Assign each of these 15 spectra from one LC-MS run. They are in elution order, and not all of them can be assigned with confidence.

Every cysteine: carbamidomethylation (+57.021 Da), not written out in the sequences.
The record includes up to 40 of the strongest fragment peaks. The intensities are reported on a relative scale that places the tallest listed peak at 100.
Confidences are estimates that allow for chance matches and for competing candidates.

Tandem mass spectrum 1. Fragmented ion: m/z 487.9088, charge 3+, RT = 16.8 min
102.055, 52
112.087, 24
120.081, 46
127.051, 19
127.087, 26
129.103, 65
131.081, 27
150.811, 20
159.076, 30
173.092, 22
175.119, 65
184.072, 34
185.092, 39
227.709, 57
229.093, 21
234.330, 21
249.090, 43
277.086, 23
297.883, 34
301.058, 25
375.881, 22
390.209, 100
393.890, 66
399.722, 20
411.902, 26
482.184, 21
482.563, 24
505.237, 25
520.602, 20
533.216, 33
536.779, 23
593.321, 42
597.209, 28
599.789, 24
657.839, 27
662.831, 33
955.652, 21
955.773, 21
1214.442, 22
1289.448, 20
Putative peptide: M(+15.99)ELERPGKDGASR (prob. 95%)
Mods: oxidation on M1 | Elemental formula: C58H100N20O22S | Intensity explained: 32% | Bond coverage: 6 of 12 | Neutral mass: 1460.705 Da
Peak assignments: 102.055 [imm(E)] | 112.087 [imm(R-NH3)] | 175.119 [y1] | 249.090 [a2] | 277.086 [b2] | 390.209 [y4] | 505.237 [y5] | 536.779 [y10^2] | 593.321 [y11^2] | 657.839 [y12^2]

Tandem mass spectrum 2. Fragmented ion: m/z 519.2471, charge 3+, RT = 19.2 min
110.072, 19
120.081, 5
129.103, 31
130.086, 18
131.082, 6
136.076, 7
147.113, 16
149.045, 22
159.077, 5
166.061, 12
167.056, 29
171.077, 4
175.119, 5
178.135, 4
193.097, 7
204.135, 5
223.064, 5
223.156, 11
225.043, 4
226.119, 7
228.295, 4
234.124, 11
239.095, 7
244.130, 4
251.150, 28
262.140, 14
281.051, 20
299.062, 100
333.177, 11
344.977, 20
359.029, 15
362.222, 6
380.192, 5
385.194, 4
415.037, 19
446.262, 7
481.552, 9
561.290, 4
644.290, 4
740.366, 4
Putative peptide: LHEDDKEQDIADK (prob. 99%)
Mods: none | Elemental formula: C64H102N18O27 | Intensity explained: 35% | Bond coverage: 8 of 12 | Neutral mass: 1554.719 Da
Peak assignments: 110.072 [imm(H)] | 129.103 [y1-H2O] | 130.086 [y1-NH3] | 147.113 [y1] | 223.156 [a2] | 244.130 [y2-H2O] | 251.150 [b2] | 262.140 [y2] | 333.177 [y3] | 380.192 [b3] | 446.262 [y4] | 481.552 [y12^3] | 561.290 [y5] | 644.290 [y11-H2O^2]

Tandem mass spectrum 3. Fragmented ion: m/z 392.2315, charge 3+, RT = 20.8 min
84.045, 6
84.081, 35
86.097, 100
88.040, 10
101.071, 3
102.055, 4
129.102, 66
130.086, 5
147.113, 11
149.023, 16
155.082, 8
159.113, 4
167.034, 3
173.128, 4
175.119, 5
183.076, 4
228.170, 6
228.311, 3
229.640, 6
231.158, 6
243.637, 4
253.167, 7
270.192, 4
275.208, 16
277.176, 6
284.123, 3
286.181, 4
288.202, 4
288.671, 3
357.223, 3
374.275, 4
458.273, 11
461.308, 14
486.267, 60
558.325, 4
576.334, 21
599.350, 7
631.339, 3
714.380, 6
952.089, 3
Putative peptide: LRSEIDSVKK (prob. 99%)
Mods: none | Elemental formula: C50H91N15O17 | Intensity explained: 84% | Bond coverage: 8 of 9 | Neutral mass: 1173.673 Da
Peak assignments: 84.045 [imm(E-H2O)] | 84.081 [imm(K-NH3)] | 86.097 [imm(L/I)] | 88.040 [imm(D)] | 102.055 [imm(E)] | 129.102 [y1-H2O] | 130.086 [y1-NH3] | 147.113 [y1] | 228.170 [internal VK] | 231.158 [y4^2] | 243.637 [b4^2] | 253.167 [b2-NH3] | 270.192 [b2] | 275.208 [y2] | 288.671 [y5^2] | 357.223 [b3] | 374.275 [y3] | 458.273 [a4] | 461.308 [y4] | 486.267 [b4] | 558.325 [y5-H2O] | 576.334 [y5] | 599.350 [b5] | 714.380 [b6]

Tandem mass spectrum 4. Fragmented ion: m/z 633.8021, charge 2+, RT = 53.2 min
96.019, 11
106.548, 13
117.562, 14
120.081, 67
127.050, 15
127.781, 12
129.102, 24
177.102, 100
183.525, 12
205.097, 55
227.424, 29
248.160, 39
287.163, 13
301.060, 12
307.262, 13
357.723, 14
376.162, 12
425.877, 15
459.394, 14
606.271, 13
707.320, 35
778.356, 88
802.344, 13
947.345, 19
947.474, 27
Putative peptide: GFGNIATNEDTK (prob. 99%)
Mods: none | Elemental formula: C53H83N15O21 | Intensity explained: 64% | Bond coverage: 6 of 11 | Source protein: Fibrinogen beta chain (Fgb, P14480) | Protein positions: 290-301 | Neutral mass: 1265.590 Da
Peak assignments: 120.081 [imm(F)] | 129.102 [y1-H2O] | 177.102 [a2] | 205.097 [b2] | 248.160 [y2] | 376.162 [b4] | 606.271 [y5] | 707.320 [y6] | 778.356 [y7]

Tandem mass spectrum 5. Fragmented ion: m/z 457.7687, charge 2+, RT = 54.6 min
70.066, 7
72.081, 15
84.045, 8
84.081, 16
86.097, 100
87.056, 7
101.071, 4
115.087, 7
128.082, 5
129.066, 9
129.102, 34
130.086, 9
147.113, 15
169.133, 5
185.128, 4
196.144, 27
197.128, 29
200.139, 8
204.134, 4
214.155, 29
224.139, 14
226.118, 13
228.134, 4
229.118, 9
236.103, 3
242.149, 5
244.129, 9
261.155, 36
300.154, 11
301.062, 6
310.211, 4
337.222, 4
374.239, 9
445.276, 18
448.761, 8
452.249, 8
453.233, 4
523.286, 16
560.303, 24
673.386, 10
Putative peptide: QIIDAINK (prob. 98%)
Mods: none | Elemental formula: C40H71N11O13 | Intensity explained: 76% | Bond coverage: 6 of 7 | Neutral mass: 913.523 Da
Peak assignments: 84.045 [imm(Q-NH3)] | 84.081 [imm(K-NH3)] | 86.097 [imm(L/I)] | 87.056 [imm(N)] | 101.071 [a1] | 129.102 [y1-H2O] | 130.086 [y1-NH3] | 147.113 [y1] | 185.128 [internal AI] | 200.139 [internal IN-CO] | 214.155 [a2] | 224.139 [b2-H2O] | 228.134 [internal IN] | 229.118 [internal ID] | 242.149 [b2] | 244.129 [y2-NH3] | 261.155 [y2] | 300.154 [internal IDA] | 337.222 [b3-H2O] | 374.239 [y3] | 445.276 [y4] | 448.761 [parent-H2O^2] | 452.249 [b4-H2O] | 453.233 [b4-NH3] | 523.286 [b5-H2O] | 560.303 [y5] | 673.386 [y6]

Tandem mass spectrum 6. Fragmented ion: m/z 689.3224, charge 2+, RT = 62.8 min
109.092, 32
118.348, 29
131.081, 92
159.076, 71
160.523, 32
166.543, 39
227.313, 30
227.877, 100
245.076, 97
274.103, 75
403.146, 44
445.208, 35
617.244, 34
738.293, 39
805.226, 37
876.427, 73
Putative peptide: SADEVDDSAVELK (prob. 90%)
Mods: none | Elemental formula: C56H92N14O26 | Intensity explained: 57% | Bond coverage: 5 of 12 | Neutral mass: 1376.630 Da
Peak assignments: 131.081 [a2] | 159.076 [b2] | 245.076 [internal DE] | 274.103 [b3] | 403.146 [b4] | 617.244 [b6] | 876.427 [y8]

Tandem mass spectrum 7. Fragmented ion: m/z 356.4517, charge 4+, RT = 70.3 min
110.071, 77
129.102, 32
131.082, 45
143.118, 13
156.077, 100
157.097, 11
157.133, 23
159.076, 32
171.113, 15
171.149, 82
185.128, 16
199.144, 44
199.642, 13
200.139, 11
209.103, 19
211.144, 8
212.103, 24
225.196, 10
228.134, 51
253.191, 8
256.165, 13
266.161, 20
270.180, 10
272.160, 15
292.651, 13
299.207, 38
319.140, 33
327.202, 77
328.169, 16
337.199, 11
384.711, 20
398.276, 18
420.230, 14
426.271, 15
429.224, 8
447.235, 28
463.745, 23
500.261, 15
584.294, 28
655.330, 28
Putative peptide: VVAGVASALAHKYH (prob. 99%)
Mods: none | Elemental formula: C65H103N19O17 | Intensity explained: 93% | Bond coverage: 12 of 13 | Neutral mass: 1421.778 Da
Peak assignments: 110.071 [imm(H)] | 129.102 [internal GV-CO] | 131.082 [internal AS-CO] | 143.118 [internal VA-CO] | 156.077 [y1] | 157.097 [internal GV] | 157.133 [internal AL-CO] | 159.076 [internal AS] | 171.113 [internal VA] | 171.149 [a2] | 185.128 [internal AL] | 199.144 [b2] | 209.103 [internal AH] | 228.134 [internal VAG] | 256.165 [internal ALA] | 266.161 [internal HK] | 270.180 [b3] | 272.160 [internal SAL] | 292.651 [y4^2] | 299.207 [a4] | 319.140 [y2] | 327.202 [b4] | 328.169 [y5^2] | 337.199 [internal AHK] | 384.711 [y6^2] | 398.276 [a5] | 420.230 [y7^2] | 426.271 [b5] | 429.224 [y3-H2O] | 447.235 [y3] | 463.745 [y8^2] | 500.261 [internal AHKY] | 584.294 [y4] | 655.330 [y5]

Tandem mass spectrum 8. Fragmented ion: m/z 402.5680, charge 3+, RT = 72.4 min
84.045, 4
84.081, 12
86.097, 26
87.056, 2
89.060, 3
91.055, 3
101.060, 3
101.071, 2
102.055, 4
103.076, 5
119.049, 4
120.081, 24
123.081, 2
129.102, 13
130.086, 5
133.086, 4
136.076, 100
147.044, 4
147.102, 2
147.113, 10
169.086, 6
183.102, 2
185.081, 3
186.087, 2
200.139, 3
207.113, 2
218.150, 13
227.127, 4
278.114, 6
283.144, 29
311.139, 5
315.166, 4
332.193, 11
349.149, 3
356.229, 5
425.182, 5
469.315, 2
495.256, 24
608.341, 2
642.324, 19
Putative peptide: KQVLESFQVK (prob. 90%)
Mods: none | Elemental formula: C55H92N14O16 | Intensity explained: 29% | Bond coverage: 4 of 9 | Neutral mass: 1204.682 Da
Peak assignments: 84.045 [imm(E-H2O)] | 84.081 [imm(K-NH3)] | 86.097 [imm(L/I)] | 101.071 [imm(Q)] | 102.055 [imm(E)] | 120.081 [b2-H2O^2] | 129.102 [y1-H2O] | 130.086 [y1-NH3] | 147.113 [y1] | 356.229 [b3] | 469.315 [b4] | 608.341 [y5]

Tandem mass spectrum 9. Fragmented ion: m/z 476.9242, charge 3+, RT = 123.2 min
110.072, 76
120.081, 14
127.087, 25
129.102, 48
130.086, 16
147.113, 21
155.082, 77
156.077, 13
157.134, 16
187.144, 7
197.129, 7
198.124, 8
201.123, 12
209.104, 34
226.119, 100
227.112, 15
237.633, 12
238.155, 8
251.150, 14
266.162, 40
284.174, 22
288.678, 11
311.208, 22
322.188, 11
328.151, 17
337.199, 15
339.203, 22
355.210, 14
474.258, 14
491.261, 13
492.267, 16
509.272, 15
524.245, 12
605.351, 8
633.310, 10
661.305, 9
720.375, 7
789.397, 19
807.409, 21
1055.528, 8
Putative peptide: QPLSVSDRHVYK (prob. 85%)
Mods: none | Elemental formula: C63H101N19O19 | Intensity explained: 38% | Bond coverage: 3 of 11 | Neutral mass: 1427.751 Da
Peak assignments: 110.072 [imm(H)] | 129.102 [y1-H2O] | 130.086 [y1-NH3] | 147.113 [y1] | 198.124 [a2] | 226.119 [b2] | 311.208 [a3] | 339.203 [b3] | 633.310 [b11-NH3^2]

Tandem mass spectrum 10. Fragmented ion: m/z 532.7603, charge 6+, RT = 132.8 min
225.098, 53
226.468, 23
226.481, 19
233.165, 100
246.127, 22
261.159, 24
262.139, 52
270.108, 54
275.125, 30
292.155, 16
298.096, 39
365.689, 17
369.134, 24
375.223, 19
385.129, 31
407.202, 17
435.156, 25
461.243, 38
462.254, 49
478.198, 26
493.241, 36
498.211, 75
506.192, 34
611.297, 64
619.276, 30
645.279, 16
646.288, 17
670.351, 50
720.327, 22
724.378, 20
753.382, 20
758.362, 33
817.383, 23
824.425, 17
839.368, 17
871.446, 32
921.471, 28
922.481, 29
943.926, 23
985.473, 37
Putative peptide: FLSHCLLVTLACHHPGDFTPAM(+15.99)HASLDK (prob. 90%)
Mods: oxidation on M22 | Elemental formula: C141H215N39O40S3 | Intensity explained: 66% | Bond coverage: 11 of 27 | Neutral mass: 3190.518 Da
Peak assignments: 233.165 [a2] | 261.159 [b2] | 262.139 [y2] | 270.108 [internal PGD] | 369.134 [internal ACH] | 375.223 [y3] | 385.129 [internal SHC] | 435.156 [internal CHH] | 461.243 [y9-CH4SO^2] | 462.254 [y4] | 493.241 [y9^2] | 498.211 [internal LSHC] | 506.192 [internal ACHH] | 645.279 [b5] | 646.288 [y17^3] | 670.351 [y6] | 753.382 [y7-CH4SO] | 758.362 [b6] | 817.383 [y7] | 824.425 [y8-CH4SO] | 871.446 [b7] | 921.471 [y9-CH4SO] | 922.481 [y9-CH4SO 13C] | 985.473 [y9]

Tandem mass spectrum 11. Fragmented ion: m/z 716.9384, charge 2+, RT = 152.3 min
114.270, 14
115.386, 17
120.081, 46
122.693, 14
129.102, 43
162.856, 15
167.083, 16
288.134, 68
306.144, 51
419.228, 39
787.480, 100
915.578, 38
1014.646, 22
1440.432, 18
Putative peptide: ASFLVKPVLGFVR (prob. 90%)
Mods: none | Elemental formula: C70H113N17O15 | Intensity explained: 73% | Bond coverage: 4 of 12 | Neutral mass: 1431.862 Da
Peak assignments: 120.081 [imm(F)] | 288.134 [b3-H2O] | 306.144 [b3] | 419.228 [b4] | 787.480 [y7] | 915.578 [y8] | 1014.646 [y9]

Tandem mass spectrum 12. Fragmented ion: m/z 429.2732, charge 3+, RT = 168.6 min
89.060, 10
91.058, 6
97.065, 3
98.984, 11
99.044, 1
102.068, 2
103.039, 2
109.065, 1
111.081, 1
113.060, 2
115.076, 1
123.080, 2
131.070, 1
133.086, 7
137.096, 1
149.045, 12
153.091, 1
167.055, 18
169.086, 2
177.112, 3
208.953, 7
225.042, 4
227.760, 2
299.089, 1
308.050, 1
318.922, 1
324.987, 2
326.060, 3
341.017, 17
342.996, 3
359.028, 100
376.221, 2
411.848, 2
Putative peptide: unknown
Neutral mass: 1284.798 Da

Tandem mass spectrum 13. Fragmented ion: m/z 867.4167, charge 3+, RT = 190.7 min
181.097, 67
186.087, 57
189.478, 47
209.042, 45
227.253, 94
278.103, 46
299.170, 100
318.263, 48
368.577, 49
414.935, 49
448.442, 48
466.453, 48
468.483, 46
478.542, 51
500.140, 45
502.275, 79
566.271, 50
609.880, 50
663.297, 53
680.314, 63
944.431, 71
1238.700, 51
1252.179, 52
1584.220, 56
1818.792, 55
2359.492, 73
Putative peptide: NAIGEPTVPSTLAEEFTYNPFM(+15.99)R (prob. 60%)
Neutral mass: 2599.228 Da
Peak assignments: 186.087 [b2] | 299.170 [b3] | 502.275 [y4-CH4SO] | 566.271 [y4] | 663.297 [y5-NH3] | 680.314 [y5] | 944.431 [y7]

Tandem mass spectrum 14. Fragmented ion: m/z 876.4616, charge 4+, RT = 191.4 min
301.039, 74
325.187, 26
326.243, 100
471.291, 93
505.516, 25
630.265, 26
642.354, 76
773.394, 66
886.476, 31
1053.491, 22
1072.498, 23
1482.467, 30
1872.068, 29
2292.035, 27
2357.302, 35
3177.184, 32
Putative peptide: LLVVYPWTQRYFSKFGDLSSASAIMGNPQVK (prob. 60%)
Neutral mass: 3501.817 Da
Peak assignments: 325.187 [internal PQV] | 326.243 [b3] | 471.291 [y4] | 642.354 [y6] | 773.394 [y7] | 886.476 [y8]

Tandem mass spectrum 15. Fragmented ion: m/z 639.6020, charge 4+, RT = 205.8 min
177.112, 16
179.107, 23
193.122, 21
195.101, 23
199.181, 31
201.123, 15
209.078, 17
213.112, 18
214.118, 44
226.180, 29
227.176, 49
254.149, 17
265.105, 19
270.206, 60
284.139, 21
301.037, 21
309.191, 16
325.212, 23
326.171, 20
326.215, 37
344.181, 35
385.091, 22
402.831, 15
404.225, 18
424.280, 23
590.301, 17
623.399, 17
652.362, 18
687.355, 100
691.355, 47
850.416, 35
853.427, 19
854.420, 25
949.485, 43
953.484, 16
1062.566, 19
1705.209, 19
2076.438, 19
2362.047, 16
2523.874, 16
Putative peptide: VNPVEIGAESLASLLIVYPWTQR (prob. 90%)
Mods: none | Elemental formula: C118H187N29O34 | Intensity explained: 33% | Bond coverage: 8 of 22 | Neutral mass: 2554.379 Da
Peak assignments: 214.118 [b2] | 326.171 [internal PVE] | 344.181 [y5^2] | 404.225 [y3] | 590.301 [y4] | 652.362 [b6] | 687.355 [y5] | 850.416 [y6] | 949.485 [y7] | 1062.566 [y8]

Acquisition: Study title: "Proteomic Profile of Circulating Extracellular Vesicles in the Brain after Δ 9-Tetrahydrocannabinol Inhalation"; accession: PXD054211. The biological material was derived from Rattus norvegicus. CSF EVs isolated by size-exclusion columns, lysed in RIPA, chloroform/methanol precipitated, reduced, alkylated, trypsin digested, C18 desalted; nanoLC-MS/MS on Q Exactive HF-X with HCD, label-free quantitation, triplicate injections. Sample conditions: strain: Wistar; material: cerebrospinal fluid extracellular vesicles; extract: size-exclusion EV isolation, RIPA lysis, tryptic digest. Proteolysis was carried out with trypsin. The mass spectrometer used for acquisition was Q Exactive HF-X.